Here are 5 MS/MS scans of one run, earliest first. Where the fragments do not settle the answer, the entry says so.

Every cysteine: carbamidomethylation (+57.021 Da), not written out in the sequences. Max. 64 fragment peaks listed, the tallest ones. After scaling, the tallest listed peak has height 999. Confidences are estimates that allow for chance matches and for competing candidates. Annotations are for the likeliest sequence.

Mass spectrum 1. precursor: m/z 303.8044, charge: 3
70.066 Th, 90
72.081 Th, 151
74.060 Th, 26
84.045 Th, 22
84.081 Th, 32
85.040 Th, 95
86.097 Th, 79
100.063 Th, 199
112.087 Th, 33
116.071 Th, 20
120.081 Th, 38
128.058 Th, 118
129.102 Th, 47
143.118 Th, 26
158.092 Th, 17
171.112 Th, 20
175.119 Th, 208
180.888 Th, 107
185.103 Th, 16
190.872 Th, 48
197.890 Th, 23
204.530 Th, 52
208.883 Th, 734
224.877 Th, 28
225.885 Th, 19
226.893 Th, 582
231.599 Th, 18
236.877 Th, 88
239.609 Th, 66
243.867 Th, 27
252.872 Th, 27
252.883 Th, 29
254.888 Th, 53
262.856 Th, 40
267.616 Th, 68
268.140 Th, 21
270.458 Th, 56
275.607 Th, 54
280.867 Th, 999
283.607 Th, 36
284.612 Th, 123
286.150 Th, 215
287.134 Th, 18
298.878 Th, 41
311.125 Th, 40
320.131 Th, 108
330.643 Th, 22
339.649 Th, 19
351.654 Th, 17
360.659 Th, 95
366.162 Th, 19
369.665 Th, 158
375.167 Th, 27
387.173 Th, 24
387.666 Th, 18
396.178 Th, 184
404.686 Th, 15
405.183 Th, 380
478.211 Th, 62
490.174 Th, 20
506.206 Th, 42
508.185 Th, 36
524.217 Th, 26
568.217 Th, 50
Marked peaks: no ion series assigned
Putative peptide: no confident match

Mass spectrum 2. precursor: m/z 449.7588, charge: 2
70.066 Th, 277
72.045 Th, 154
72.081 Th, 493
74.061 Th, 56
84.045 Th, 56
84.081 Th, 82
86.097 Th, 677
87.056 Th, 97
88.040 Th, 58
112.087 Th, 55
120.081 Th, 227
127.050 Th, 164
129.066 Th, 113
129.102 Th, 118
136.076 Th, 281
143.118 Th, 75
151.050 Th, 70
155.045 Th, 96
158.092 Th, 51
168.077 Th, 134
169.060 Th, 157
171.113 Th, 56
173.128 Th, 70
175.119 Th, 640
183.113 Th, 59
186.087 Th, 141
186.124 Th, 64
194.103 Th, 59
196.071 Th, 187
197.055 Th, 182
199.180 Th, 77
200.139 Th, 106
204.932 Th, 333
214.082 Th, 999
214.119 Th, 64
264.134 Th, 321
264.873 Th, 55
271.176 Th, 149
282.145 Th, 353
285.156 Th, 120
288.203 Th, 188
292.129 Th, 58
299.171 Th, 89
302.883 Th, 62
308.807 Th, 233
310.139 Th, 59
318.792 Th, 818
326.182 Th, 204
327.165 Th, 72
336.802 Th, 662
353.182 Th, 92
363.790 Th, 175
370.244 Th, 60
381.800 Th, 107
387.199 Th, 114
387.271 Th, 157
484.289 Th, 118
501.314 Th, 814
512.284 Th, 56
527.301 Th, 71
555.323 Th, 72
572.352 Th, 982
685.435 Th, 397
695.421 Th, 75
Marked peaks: y1 175.119 | y2 288.203 | y3 387.271 | y4 501.314 | y5 572.352 | y6 685.435 | b2 214.082 | b3 327.165 | y1-NH3 158.092 | y2-NH3 271.176 | y3-NH3 370.244 | y4-NH3 484.289 | y5-NH3 555.323 | b2-H2O 196.071 | b2-NH3 197.055 | b3-NH3 310.139 | a1 72.045 | a2 186.087 | a3 299.171 | int. NV-CO 186.124 | int. NV 214.119 | int. ANV 285.156 | V immonium 72.081 | L/I immonium 86.097 | N immonium 87.056 | R-NH3 immonium 112.087
Putative peptide: [Acetyl]-GNLANVIR (prob. 80%)

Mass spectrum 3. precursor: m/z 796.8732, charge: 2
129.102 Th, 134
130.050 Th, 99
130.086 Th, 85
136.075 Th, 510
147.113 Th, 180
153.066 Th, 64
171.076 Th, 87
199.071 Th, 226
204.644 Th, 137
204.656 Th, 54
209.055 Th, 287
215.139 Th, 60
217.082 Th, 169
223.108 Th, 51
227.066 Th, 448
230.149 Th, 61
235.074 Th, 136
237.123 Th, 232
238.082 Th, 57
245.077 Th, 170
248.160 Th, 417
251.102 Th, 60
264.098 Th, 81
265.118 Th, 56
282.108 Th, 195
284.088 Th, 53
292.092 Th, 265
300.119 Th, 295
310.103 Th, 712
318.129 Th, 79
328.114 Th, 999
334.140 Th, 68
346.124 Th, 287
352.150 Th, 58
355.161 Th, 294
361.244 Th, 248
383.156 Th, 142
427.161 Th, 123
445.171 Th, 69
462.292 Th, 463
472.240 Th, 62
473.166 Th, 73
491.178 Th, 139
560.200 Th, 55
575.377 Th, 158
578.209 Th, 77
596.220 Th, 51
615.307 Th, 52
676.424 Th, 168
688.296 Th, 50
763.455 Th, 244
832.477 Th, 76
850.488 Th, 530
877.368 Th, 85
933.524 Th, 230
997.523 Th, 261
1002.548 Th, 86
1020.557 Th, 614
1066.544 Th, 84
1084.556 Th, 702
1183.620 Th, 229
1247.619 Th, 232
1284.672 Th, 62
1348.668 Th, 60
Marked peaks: y1 147.113 | y2 248.160 | y3 361.244 | y4 462.292 | y5 575.377 | y6 676.424 | y7 763.455 | y8 850.488 | y9 997.523 | y10 1084.556 | y11 1247.619 | y12 1348.668 | b2 245.077 | b3 346.124 | b5 596.220 | y1-H2O 129.102 | y1-NH3 130.086 | y2-H2O 230.149 | y8-H2O 832.477 | y9-CH4SO 933.524 | y10-CH4SO 1020.557 | y10-H2O 1066.544 | y11-CH4SO 1183.620 | y11-H2O 2+ 615.307 | y12-CH4SO 1284.672 | b2-H2O 227.066 | b3-H2O 328.114 | b4-H2O 491.178 | b5-H2O 578.209 | a1 130.050 | a2 217.082 | a3 318.129 | int. TL 215.139 | int. YS-CO 223.108 | int. SM[Oxidation] 235.074 | int. TY-CO 237.123 | int. YS 251.102 | int. TY 265.118 | int. STY-H2O 334.140 | int. STY 352.150 | Y immonium 136.075
Putative peptide: [Acetyl]-DSTYSM[Oxidation]SSTLTLTK (prob. 90%)
Formula: C66H109N15O28S | Theoretical neutral mass: 1591.7287 Da | Precursor error: +2.0 ppm | Share of listed intensity explained: 72% | Backbone bonds with an ion: 12 of 13

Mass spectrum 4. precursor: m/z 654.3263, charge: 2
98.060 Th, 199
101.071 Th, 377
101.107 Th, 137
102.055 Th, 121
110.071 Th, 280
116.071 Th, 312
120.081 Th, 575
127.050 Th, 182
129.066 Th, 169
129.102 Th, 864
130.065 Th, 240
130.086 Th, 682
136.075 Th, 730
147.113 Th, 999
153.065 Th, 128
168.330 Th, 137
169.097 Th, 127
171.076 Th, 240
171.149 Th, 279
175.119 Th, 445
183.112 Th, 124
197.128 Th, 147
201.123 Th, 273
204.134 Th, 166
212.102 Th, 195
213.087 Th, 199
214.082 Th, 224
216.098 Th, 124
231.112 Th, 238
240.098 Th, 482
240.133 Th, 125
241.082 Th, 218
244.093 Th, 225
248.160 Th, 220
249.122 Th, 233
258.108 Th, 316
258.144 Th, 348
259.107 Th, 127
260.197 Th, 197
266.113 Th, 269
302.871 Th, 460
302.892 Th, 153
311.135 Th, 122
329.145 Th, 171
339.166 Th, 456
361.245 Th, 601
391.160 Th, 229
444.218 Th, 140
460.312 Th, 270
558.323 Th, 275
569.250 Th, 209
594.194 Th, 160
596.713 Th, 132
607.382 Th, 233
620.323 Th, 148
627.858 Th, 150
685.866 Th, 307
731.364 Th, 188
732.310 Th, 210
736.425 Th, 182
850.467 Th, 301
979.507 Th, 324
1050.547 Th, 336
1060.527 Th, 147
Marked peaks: y1 147.113 | y2 260.197 | y3 361.245 | y4 460.312 | y5 607.382 | y6 736.425 | y7 850.467 | y8 979.507 | y9 1050.547 | y1-H2O 129.102 | y1-NH3 130.086 | int. NEF 391.160 | K immonium 101.107 | E immonium 102.055 | F immonium 120.081
Putative peptide: PCAENEFVTLK (prob. 90%)
Formula: C57H90N14O19S | Theoretical neutral mass: 1306.6227 Da | Precursor error: +11.7 ppm | Share of listed intensity explained: 34% | Backbone bonds with an ion: 9 of 10 | Organism: Mus musculus

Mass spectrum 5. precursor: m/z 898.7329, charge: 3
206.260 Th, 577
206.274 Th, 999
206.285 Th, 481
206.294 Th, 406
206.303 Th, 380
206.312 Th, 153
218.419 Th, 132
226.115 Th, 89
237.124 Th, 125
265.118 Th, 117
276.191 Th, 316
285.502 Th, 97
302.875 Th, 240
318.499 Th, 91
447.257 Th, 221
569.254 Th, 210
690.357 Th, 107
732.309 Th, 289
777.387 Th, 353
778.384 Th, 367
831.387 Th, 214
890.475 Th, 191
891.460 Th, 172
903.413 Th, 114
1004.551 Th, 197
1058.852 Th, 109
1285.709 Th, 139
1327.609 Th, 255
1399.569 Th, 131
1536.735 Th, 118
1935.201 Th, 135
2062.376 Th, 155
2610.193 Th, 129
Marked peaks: y4 569.254 | y5 732.309 | y6 831.387 | y16 2+ 903.413
Putative peptide: SSSTTYMQ[Deamidated]LASLTSEDSAVYYCAR via the M+2 peak (prob. 45%); SSSTTYMQLASLTSEDSAVYYCAR via the M+3 peak (prob. 15%)
The 1 Da shift has two readings: isotope or deamidation.

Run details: Derived from Mus musculus. The enzyme used for digestion was trypsin. The mass spectrometer used was Q Exactive, with HCD as the fragmentation method.